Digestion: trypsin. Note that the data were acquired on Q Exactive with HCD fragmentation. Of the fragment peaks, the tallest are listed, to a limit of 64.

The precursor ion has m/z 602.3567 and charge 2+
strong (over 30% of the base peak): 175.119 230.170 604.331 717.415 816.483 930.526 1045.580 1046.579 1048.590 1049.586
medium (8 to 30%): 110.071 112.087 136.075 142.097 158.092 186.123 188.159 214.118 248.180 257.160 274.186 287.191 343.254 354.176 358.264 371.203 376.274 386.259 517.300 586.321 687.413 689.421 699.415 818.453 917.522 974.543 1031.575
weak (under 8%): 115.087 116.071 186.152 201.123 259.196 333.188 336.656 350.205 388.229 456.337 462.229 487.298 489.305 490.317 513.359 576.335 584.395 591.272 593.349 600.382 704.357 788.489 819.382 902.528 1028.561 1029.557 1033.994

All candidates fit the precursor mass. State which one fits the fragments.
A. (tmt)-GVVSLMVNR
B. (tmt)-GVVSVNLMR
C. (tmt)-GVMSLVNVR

C = (tmt)-GVMSLVNVR. Counting the matched b and y ions gives 7 for A, 5 for B and 15 for C.

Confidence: secure
Fragment matches: 112.087 (imm(R-NH3)); 158.092 (y1-NH3); 175.119 (y1); 186.123 (int(VN-CO)); 201.123 (int(SL)); 214.118 (int(VN)); 230.170 (intact tag); 257.160 (y2-NH3); 259.196 (a1); 274.186 (y2); 287.191 (b1); 358.264 (a2); 371.203 (y3-NH3); 386.259 (b2); 388.229 (y3); 487.298 (y4); 489.305 (a3); 517.300 (b3); 576.335 (a4); 586.321 (b4-H2O); 593.349 (precursor-H2O++); 600.382 (y5); 604.331 (b4); 687.413 (y6); 689.421 (a5); 717.415 (b5); 788.489 (a6); 816.483 (b6); 818.453 (y7); 902.528 (a7); 917.522 (y8); 930.526 (b7)
Probably mixed in: (tmt)-ILGADTSVDLEETGR (3+, m/z 602.32): 333.188 (y3); 456.337 (b2); 462.229 (y4); 513.359 (b3); 584.395 (b4); 591.272 (y5); 704.357 (y6); 819.382 (y7)